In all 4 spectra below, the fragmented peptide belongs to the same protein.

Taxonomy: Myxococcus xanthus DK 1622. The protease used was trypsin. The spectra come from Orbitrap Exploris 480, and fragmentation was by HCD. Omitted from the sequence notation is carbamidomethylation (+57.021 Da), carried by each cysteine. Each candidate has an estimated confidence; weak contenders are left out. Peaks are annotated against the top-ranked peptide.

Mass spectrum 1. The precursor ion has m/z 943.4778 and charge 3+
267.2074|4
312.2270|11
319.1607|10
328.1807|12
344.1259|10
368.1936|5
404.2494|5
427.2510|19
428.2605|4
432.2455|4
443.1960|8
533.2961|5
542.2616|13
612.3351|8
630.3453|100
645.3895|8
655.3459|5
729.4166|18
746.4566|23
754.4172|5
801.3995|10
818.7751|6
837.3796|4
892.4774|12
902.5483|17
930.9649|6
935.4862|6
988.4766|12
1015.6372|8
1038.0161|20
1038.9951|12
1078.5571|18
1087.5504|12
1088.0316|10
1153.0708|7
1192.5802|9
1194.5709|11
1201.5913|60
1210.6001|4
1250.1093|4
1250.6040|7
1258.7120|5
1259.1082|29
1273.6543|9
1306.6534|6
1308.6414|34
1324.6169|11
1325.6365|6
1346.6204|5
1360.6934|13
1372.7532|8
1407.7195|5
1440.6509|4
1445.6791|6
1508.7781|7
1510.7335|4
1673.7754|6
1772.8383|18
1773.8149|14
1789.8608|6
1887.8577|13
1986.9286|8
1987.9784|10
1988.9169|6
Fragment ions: y3 (319.1607) | y4 (432.2455) | y5 (533.2961) | y6 (630.3453) | y7 (729.4166) | y8 (892.4774) | y9 (1078.5571) | y11 (1306.6534) | y12 (1407.7195) | y13 (1508.7781) | y16 (1789.8608) | y17++ (930.9649) | y18++ (988.4766) | y19++ (1038.0161) | y20++ (1087.5504) | y21++ (1153.0708) | y22++ (1201.5913) | y23++ (1259.1082) | y24++ (1308.6414) | b3 (312.2270) | b4 (427.2510) | b6 (655.3459) | b7 (754.4172) | y6-H2O (612.3351) | y16-NH3 (1772.8383) | y22-H2O++ (1192.5802) | y23-H2O++ (1250.1093) | y23-NH3++ (1250.6040) | internal DPM (344.1259) | internal VDPM (443.1960) | internal PMVVD (542.2616)
ID: VLVDPMVVDASGHTTIDWYVPTLDGK (99%)

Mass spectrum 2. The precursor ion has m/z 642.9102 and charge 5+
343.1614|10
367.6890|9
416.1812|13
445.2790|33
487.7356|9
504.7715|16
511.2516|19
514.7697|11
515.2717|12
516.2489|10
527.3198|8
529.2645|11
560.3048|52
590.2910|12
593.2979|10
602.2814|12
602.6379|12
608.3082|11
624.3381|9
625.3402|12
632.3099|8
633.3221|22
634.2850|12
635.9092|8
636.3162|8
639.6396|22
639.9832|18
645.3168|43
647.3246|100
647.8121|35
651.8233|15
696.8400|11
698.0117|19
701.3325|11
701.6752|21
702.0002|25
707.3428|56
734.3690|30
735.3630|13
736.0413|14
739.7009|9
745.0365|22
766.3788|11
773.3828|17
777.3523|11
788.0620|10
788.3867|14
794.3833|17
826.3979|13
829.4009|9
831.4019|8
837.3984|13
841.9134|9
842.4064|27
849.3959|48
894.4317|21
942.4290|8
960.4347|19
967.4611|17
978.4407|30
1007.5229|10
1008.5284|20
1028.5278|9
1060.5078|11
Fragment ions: y4 (445.2790) | y5 (560.3048) | y7 (734.3690) | y7++ (367.6890) | y8 (849.3959) | y9 (978.4407) | b7 (837.3984) | b8++ (487.7356) | b9++ (516.2489) | b11++ (602.2814) | b12++ (651.8233) | b14++ (773.3828) | b16+++ (602.6379) | b17++ (967.4611) | b17+++ (645.3168) | b18++ (1060.5078) | b18+++ (707.3428) | b19+++ (745.0365) | b20+++ (788.0620) | b21+++ (826.3979) | y9-H2O (960.4347) | b16-H2O++ (894.4317)
ID: KETVDTYHGTAVKDPYQWLEDSSDAQVK (99%)

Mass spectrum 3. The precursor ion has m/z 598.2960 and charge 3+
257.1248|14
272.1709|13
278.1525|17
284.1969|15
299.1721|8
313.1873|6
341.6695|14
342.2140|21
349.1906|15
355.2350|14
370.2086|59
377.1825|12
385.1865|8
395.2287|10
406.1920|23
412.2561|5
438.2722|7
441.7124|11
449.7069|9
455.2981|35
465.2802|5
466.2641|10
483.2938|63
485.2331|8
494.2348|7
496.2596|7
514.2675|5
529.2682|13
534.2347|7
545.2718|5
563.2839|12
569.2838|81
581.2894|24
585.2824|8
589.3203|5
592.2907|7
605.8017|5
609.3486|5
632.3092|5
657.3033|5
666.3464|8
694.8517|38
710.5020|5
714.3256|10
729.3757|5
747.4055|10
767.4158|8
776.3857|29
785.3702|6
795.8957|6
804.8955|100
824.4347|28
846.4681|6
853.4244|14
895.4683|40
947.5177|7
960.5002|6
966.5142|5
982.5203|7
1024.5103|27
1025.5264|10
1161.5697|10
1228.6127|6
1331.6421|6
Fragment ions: y2 (278.1525) | y3 (349.1906) | y4 (496.2596) | y5 (609.3486) | y7 (767.4158) | y8 (824.4347) | y9 (895.4683) | y10 (1024.5103) | y11 (1161.5697) | y11++ (581.2894) | y13++ (666.3464) | y14++ (694.8517) | y15++ (776.3857) | y16++ (804.8955) | y17++ (853.4244) | y17+++ (569.2838) | b7 (632.3092) | b8++ (385.1865) | b9++ (449.7069) | b10++ (485.2331) | y16-H2O++ (795.8957) | prec-H2O+++ (592.2907) | internal PGYGGL (545.2718)
ID: SPGYGGLHEAGGTLFAMK (99%)

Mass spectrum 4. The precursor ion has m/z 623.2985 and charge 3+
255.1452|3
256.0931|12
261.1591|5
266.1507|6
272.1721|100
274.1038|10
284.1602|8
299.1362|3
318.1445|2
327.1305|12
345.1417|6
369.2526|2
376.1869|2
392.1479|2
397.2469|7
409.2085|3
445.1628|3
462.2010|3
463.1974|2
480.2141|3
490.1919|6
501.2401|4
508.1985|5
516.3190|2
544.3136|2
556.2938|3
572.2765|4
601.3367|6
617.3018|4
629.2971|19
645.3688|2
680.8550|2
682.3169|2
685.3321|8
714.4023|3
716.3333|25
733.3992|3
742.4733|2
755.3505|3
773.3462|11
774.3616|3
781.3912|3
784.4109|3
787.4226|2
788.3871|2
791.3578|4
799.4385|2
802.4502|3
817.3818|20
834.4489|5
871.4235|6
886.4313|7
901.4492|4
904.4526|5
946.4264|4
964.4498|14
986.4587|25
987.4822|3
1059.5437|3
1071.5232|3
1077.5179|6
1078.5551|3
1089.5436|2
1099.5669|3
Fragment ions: y2 (272.1721) | y4 (501.2401) | y5 (572.2765) | y6 (629.2971) | y7 (716.3333) | y8 (817.3818) | y9 (964.4498) | y10 (1077.5179) | y13++ (680.8550) | b3 (274.1038) | b4 (345.1417) | b5 (508.1985) | b8 (791.3578) | b9 (904.4526) | y2-NH3 (255.1452) | y9-H2O (946.4264) | b3-H2O (256.0931) | b4-H2O (327.1305) | b5-H2O (490.1919) | b8-H2O (773.3462) | b9-H2O (886.4313) | prec-H2O+++ (617.3018) | internal LF (261.1591) | internal PSV-H2O (266.1507) | internal PSV (284.1602) | internal PSVL (397.2469) | internal PSVLF (544.3136)
ID: DGTAYPSVLFTSGANDPR (99%)

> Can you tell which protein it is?
prolyl oligopeptidase (MXAN_3129, Q1D7P1).

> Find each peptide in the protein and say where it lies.
KETVDTYHGTAVKDPYQWLEDSSDAQVK (44-71), SPGYGGLHEAGGTLFAMK (106-123), VLVDPMVVDASGHTTIDWYVPTLDGK (147-172), DGTAYPSVLFTSGANDPR (644-661).

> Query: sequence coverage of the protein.
90/735 residues (12%).